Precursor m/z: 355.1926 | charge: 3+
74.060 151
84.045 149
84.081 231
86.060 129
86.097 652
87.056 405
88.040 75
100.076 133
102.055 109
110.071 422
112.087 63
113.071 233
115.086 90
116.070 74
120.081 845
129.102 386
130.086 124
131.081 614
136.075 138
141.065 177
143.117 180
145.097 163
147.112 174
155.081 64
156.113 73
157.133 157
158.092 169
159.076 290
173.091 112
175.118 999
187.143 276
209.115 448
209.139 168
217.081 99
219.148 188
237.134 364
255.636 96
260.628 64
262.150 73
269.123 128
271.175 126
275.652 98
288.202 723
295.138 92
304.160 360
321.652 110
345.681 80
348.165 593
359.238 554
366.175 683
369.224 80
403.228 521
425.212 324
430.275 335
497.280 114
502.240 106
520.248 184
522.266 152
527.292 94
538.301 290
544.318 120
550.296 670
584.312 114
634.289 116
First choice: HVEPGNAAIR
P(correct): 0.99
Also possible: none in contention
PTMs: none
Calculated monoisotopic mass: 1062.5570 Da
Cleavages seen: 7 of 9
Neutral mass: 1062.556 Da
Annotation: 175.118 [y1], 288.202 [y2], 359.238 [y3], 430.275 [y4], 544.318 [y5], 237.134 [b2], 366.175 [b3], 520.248 [b5], 260.628 [b5++], 634.289 [b6], 158.092 [y1-NH3], 271.175 [y2-NH3], 527.292 [y5-NH3], 584.312 [y6-NH3], 348.165 [b3-H2O], 502.240 [b5-H2O], 209.139 [a2], 155.081 [internal PG], 269.123 [internal PGN], 84.045 [immonium E-H2O], 86.097 [immonium L/I], 87.056 [immonium N], 102.055 [immonium E], 110.071 [immonium H], 112.087 [immonium R-NH3]

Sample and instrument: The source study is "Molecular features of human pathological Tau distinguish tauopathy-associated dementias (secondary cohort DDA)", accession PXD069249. Organism: Homo sapiens. Conditions of this sample: material: brain tissue, Brodmann area 39; extract: sarkosyl-insoluble fraction; clinical group: progressive supranuclear palsy. The enzyme used for digestion was trypsin. The mass spectrometer used was Q Exactive HF, with HCD as the fragmentation method.